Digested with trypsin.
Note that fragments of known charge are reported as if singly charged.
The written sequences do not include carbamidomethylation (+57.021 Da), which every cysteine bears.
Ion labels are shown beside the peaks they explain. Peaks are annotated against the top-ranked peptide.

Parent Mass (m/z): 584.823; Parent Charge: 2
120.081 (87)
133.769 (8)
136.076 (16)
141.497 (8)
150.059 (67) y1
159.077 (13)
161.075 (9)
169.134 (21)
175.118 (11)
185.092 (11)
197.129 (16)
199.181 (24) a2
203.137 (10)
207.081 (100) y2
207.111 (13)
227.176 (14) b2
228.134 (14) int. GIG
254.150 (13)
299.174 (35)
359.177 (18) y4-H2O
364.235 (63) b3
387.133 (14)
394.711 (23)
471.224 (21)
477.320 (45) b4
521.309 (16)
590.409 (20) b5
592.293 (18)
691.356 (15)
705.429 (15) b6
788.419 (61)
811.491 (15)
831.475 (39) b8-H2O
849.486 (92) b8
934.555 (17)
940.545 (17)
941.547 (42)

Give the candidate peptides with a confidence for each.
LLHIIDSGIGM
Match confidence: 99%
Also possible: -

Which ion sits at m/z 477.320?
That peak, m/z 477.320, is b4: the first 4 residues (LLHI), charge 1+.

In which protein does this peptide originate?
Endoplasmin (LOC118262141, A0A9R0EES5, Spodoptera frugiperda), residues 147 to 157; it is shared, with other genes numbering 3.

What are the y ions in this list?
y1 and y2.